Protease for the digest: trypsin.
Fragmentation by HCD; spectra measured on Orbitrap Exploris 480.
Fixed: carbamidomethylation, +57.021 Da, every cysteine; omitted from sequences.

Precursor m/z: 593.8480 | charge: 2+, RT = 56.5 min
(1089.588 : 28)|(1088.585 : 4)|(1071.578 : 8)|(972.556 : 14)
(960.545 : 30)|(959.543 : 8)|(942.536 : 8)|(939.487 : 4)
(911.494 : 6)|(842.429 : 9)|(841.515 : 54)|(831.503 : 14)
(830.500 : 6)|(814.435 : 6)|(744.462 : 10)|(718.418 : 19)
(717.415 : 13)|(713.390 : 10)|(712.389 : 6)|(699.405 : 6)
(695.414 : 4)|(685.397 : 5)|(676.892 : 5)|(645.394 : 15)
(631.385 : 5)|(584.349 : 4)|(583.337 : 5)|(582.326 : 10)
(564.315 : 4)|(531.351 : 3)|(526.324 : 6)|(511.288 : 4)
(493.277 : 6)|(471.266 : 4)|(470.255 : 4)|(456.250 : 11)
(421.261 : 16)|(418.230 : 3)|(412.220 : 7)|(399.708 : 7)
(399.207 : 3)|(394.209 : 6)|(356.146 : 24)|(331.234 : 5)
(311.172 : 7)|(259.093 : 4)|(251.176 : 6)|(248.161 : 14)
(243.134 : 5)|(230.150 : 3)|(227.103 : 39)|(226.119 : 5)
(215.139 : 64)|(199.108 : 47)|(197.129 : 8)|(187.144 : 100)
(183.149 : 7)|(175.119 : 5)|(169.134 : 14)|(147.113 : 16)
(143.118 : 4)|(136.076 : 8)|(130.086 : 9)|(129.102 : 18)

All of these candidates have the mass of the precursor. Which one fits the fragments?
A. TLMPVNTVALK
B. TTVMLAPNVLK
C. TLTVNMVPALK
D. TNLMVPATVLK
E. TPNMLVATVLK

Answer: A
Matched b and y ions by option: 9 for A, 1 for B, 4 for C, 2 for D and 3 for E.

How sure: 0.99
Ion assignments:
129.10  y1-18
130.09  y1-17
147.11  y1
187.14  a2
197.13  b2-18
215.14  b2
311.17  int PVN
331.23  y3
412.22  int PVNT
421.26  y8^2
511.29  int PVNTV
531.35  y5
582.33  int PVNTVA
645.39  y6
744.46  y7
841.52  y8
972.56  y9